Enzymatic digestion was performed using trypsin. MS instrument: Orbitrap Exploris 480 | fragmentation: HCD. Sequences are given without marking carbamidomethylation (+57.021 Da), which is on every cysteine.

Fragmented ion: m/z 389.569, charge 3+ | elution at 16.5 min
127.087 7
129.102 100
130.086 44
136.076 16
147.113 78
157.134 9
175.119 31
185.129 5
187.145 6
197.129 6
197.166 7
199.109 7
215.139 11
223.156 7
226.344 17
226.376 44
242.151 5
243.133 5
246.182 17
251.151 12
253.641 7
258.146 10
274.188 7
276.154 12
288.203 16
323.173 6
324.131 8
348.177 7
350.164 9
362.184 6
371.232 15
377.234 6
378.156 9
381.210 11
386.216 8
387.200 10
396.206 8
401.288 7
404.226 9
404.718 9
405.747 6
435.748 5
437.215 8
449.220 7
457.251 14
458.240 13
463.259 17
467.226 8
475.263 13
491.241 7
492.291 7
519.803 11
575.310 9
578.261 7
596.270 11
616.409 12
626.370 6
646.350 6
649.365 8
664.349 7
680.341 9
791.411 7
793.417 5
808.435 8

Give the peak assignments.
129.102 = y1-H2O, 130.086 = y1-NH3, 147.113 = y1, 199.109 = b4-NH3^2+, 246.182 = y2, 258.146 = SGL internal, 276.154 = b5^2+, 348.177 = b7^2+, 371.232 = SGLI internal, 377.234 = y7^2+, 396.206 = b8-NH3^2+, 404.718 = b8^2+, 405.747 = y8^2+, 463.259 = y9^2+, 519.803 = y10^2+, 616.409 = y6, 791.411 = b8-NH3, 808.435 = b8

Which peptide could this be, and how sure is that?
KLN[Deamidated]GHSGLIVK
ID confidence: 99%
Runners-up: none

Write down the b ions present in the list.
b5, b7 and b8.

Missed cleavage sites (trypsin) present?
The enzyme failed to cut after K1, giving a count of 1.

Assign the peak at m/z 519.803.
m/z 519.803 is y10^2+: the last 10 residues (LNGHSGLIVK), charge 2+.